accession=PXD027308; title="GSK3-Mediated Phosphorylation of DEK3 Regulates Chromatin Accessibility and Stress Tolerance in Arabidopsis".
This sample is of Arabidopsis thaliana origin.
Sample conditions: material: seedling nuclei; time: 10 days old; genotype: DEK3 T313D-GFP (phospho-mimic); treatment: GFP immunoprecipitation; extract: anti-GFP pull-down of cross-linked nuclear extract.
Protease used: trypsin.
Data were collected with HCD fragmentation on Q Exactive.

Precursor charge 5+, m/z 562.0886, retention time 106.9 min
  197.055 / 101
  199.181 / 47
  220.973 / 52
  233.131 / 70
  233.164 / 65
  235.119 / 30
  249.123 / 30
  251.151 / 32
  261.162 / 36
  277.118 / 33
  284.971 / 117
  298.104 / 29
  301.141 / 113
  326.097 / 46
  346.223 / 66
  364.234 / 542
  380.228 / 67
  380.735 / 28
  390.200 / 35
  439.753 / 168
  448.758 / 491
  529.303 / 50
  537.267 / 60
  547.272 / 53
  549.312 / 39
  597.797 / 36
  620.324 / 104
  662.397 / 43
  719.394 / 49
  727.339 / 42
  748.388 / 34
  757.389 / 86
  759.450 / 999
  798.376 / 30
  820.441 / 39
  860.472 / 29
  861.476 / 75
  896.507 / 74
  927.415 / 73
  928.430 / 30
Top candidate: LFEFLEKPHVTGDVTGDTTVSEKEK (probable)
Modified residues: none; Chemical formula: C125H196N30O43; Calculated monoisotopic mass: 2805.4073 Da; Intensity explained: 14%; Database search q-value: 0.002; Neutral mass: 2805.407 Da; Stretches of unproven order: L1-F2, L5-D13, G16-T18, S21-K25
Identified fragments:
ion	m/z
a2+	233.16
b2+	261.16
b3+	390.20
b4+	537.27
y10++	547.27
y11++	597.80
y5+	620.32
y6+	719.39
b13-H2O++	748.39
b13++	757.39
y7+	820.44